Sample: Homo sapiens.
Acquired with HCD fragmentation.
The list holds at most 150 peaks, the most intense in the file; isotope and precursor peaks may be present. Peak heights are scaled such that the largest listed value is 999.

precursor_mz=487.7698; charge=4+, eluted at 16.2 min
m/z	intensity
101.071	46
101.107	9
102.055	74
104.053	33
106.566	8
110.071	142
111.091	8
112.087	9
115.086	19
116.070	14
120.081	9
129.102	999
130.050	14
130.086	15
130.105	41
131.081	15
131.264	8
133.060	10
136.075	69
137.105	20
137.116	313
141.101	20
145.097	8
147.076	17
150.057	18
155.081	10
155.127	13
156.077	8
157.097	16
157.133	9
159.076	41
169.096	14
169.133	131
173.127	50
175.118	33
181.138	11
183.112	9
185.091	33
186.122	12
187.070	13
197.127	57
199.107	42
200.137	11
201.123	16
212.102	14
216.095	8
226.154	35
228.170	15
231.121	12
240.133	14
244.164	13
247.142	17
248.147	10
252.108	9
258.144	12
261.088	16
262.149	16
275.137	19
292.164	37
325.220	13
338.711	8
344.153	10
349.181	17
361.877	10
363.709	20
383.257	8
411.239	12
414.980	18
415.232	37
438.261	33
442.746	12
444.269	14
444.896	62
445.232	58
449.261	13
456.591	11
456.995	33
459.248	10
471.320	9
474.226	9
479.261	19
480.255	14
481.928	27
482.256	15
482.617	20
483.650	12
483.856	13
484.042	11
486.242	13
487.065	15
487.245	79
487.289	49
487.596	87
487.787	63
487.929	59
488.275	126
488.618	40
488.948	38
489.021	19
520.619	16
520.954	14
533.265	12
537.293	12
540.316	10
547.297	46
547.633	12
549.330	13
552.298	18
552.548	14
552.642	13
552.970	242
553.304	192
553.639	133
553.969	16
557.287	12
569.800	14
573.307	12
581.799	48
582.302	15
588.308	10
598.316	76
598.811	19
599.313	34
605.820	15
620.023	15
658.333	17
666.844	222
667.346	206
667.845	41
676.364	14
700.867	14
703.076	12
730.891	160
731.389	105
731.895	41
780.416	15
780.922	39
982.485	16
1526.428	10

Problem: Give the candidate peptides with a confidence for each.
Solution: YKPVKHGRPGIGATHSSR
Assignment confidence: almost certain
Runners-up: nothing close

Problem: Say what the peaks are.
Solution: immonium K (101.107) | immonium H (110.071) | immonium R-NH3 (112.087) | immonium Y (136.075) | y1+ (175.118) | y2+ (262.149) | b2-NH3+ (275.137) | b2+ (292.164) | internal-KPV (325.220) | y3+ (349.181) | y16++++ (414.980) | y13+++ (444.896) | y13+++ M+1 (445.232) | y15+++ (520.619) | y15+++ M+1 (520.954) | y16+++ (552.970) | y16+++ M+1 (553.304) | y16+++ M+2 (553.639) | y16+++ M+3 (553.969) | y11++ (569.800) | y12++ (598.316) | y13++ (666.844) | y13++ M+1 (667.346) | y13++ M+2 (667.845) | y14++ (730.891) | y14++ M+1 (731.389) | y14++ M+2 (731.895)